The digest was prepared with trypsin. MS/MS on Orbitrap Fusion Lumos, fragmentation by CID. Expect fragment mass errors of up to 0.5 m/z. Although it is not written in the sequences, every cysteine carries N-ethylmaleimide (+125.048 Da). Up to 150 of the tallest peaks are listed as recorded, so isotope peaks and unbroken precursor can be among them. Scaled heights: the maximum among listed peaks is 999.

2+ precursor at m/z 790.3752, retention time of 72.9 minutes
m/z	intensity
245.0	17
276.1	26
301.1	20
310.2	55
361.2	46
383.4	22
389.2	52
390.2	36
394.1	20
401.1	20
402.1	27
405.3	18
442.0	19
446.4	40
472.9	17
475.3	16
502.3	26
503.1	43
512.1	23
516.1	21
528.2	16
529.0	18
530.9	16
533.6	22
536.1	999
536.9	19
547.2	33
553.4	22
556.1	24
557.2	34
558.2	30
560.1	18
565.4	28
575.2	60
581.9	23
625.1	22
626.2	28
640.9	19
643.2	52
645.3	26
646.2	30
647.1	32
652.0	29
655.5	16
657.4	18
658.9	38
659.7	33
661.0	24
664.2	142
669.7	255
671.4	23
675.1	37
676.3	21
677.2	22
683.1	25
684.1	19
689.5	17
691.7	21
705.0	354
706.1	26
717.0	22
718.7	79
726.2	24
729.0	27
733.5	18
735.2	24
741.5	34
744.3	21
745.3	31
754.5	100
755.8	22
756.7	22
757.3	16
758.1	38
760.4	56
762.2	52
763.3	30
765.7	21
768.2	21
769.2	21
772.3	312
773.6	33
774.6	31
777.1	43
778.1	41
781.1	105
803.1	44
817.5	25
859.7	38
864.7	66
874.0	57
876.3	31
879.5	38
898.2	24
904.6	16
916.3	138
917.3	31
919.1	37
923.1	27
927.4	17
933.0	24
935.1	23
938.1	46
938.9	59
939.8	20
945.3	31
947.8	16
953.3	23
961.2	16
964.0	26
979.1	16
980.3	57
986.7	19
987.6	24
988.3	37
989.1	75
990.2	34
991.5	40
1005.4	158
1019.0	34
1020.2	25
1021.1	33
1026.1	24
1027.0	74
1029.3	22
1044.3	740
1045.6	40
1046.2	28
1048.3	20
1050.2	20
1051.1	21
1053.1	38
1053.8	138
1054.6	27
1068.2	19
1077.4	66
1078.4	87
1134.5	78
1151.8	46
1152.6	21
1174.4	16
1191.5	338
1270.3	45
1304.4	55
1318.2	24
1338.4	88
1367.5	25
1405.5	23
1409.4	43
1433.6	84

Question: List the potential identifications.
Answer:
1. AVAFGECLQPEYK (confidence 99%)

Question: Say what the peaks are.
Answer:
- 536.1: y_4
- 664.2: y_5 +Q
- 1005.4: y_7 +CL
- 1134.5: y_8 +E
- 1191.5: y_9 +G
- 1338.4: y_10 +F
- 669.7: y_10++
- 705.0: y_11++ +A
- 575.2: b_6
- 916.3: b_8 +CL
- 1044.3: b_9 +Q
- 1433.6: b_12 +PEY
- 646.2: y_5-H2O
- 988.3: y_7-NH3
- 557.2: b_6-H2O
- 781.1: p-H2O++
- 917.3: b_8 M+1

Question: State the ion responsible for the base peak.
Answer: The m/z 536.1 peak is y_4, meaning the last 4 residues (PEYK), charge 1+.